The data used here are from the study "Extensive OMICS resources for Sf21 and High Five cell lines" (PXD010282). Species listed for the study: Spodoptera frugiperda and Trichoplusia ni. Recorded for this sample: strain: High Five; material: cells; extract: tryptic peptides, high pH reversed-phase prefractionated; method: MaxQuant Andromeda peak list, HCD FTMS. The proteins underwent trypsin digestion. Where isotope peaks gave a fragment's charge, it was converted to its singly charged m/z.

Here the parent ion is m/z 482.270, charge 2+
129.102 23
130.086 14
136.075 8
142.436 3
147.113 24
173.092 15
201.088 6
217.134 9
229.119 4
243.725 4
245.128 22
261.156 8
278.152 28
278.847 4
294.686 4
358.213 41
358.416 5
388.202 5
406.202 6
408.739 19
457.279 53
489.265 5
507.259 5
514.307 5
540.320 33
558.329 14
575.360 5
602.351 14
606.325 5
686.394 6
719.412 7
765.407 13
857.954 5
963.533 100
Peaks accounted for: 147.113 = y1 +K, 261.156 = y2 +N, 507.259 = y4 +VM[Oxidation], 606.325 = y5 +V, 719.412 = y6 +I, 245.128 = b2 +PF, 358.213 = b3 +I, 457.279 = b4 +V, 129.102 = y1-H2O, 130.086 = y1-NH3, 217.134 = a2, 963.533 = precursor
Call: PFIVVM[Oxidation]NK (99%)
Formula: C45H74N10O11S
Monoisotopic mass: 962.5259 Da
Cleavages seen: 5 of 7
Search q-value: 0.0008
Neutral mass: 962.525 Da
Residues whose order the peaks leave open: P1-F2, V5-M6